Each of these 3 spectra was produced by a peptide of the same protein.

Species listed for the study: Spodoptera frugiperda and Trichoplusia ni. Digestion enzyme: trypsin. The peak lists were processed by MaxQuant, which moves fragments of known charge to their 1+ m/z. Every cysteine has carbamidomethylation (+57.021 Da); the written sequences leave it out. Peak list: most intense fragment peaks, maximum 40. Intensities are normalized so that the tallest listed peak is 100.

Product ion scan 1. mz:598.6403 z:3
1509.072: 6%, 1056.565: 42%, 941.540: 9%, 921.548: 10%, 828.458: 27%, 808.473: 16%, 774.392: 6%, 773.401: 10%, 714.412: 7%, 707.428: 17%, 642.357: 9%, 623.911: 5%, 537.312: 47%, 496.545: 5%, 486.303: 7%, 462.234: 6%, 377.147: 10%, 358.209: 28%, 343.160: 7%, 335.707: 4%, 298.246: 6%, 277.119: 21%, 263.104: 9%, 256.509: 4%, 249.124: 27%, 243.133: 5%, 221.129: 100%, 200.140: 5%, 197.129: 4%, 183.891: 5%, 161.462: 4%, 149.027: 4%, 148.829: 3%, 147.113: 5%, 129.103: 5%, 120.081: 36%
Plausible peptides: {"TFFDNIDLNVEKPNK": 0.99}
Explained peaks: 221.129 = a2+; 1056.565 = y9+; 120.081 = immonium F; 358.209 = y3+; 828.458 = y7+; 249.124 = b2+; 377.147 = int(FDN); 773.401 = y13++; 263.104 = int(FD); 642.357 = y11++; 941.540 = y8+; 714.412 = y6+; 343.160 = int(DNI); 486.303 = y4+; 147.113 = y1+; 129.103 = y1-H2O+

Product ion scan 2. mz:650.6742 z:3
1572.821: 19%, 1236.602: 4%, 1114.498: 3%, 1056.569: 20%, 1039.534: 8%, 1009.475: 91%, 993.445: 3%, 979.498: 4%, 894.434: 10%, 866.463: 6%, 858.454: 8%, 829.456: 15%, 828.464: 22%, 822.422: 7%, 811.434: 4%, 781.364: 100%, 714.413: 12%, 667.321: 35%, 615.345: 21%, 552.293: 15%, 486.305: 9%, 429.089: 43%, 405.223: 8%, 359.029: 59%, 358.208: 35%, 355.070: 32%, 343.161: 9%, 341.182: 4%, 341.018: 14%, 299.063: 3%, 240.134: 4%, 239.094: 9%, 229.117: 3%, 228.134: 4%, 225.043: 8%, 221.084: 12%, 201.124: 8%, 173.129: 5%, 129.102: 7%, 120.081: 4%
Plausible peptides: {"RTFFDNIDLNVEKPNK": 0.99}
Explained peaks: 781.364 = b6+; 1009.475 = b8+; 358.208 = y3+; 667.321 = b5+; 828.464 = y7+; 615.345 = y5+; 1056.569 = y9+; 552.293 = b4+; 714.413 = y6+; 343.161 = int(DNI); 486.305 = y4+; 405.223 = b3+; 201.124 = int(ID-CO); 1039.534 = y9-NH3+; 129.102 = y1-H2O+; 120.081 = immonium F; 341.182 = y3-NH3+; 1236.602 = b10+; 228.134 = int(NI); 811.434 = y7-NH3+; 229.117 = int(ID)

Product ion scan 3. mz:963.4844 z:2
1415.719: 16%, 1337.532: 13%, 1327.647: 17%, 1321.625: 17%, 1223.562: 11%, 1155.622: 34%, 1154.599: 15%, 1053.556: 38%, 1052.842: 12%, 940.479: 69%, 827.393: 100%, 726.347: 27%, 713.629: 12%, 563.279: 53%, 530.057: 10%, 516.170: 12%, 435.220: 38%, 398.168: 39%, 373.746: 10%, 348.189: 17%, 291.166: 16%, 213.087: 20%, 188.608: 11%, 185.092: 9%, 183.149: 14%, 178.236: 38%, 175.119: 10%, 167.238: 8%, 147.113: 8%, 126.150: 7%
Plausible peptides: {"LPDGQNFTLLTYGASGSGK": 0.99}
Explained peaks: 827.393 = y9+; 940.479 = y10+; 563.279 = y7+; 398.168 = int(PDGQ); 435.220 = y5+; 1053.556 = y11+; 726.347 = y8+; 213.087 = int(PD); 348.189 = y4+; 291.166 = y3+; 1415.719 = y14+; 1154.599 = y12+; 183.149 = a2+; 185.092 = int(PD-CO); 147.113 = y1+

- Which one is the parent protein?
  Kinesin-like protein KIF20B isoform X1 (LOC113499871, A0A7E5W7P1, Trichoplusia ni).

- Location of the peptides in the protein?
  LPDGQNFTLLTYGASGSGK (132-150), RTFFDNIDLNVEKPNK (1082-1097), TFFDNIDLNVEKPNK (1083-1097).

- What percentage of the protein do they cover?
  Of the 1462 residues in the protein, the peptides cover 35, or 2%.